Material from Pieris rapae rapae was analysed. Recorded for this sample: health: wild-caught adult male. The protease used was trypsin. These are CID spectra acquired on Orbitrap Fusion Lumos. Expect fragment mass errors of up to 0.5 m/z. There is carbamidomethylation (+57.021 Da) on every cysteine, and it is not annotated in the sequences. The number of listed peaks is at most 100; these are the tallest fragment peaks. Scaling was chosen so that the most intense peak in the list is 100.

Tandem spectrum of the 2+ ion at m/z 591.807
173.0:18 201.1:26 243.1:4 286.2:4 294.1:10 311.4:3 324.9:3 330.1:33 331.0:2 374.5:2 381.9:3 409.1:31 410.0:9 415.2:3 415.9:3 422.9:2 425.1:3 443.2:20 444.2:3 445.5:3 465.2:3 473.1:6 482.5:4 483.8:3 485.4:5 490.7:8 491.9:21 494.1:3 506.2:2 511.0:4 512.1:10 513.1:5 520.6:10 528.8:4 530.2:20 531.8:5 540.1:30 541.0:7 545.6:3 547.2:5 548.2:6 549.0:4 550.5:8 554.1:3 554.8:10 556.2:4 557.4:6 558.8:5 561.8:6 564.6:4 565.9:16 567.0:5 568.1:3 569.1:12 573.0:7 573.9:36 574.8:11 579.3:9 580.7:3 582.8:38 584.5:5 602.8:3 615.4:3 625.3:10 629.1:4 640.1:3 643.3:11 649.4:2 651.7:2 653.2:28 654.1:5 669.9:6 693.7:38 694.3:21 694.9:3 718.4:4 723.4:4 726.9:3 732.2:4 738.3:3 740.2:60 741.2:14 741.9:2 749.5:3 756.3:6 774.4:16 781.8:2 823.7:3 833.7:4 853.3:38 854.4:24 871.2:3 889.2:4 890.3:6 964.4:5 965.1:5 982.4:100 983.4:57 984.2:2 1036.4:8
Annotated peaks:
ion	m/z
y2	294.1
y3	409.1
y4	540.1
y5	653.2
y6	740.2
y7	853.3
y8	982.4
y8++	491.9
b2	201.1
b3	330.1
b4	443.2
b5	530.2
b6	643.3
b7	774.4
b9	1036.4
y8-H2O	964.4
b4-H2O	425.1
b5-H2O	512.1
b6-H2O	625.3
b7-H2O	756.3
a2	173.0
a4	415.2
precursor-H2O++	582.8
y3 isotope	410.0
b4 isotope	444.2
b5-H2O isotope	513.1
y4 isotope	541.0
y5 isotope	654.1
y6 isotope	741.2
y7 isotope	854.4
y8 isotope	983.4
Leading candidate: SIELSIMDFK
Reliability: 99%
Modifications: none
Explained intensity: 63%
Bonds covered: 8 of 9
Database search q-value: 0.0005
Measured neutral mass: 1181.599 Da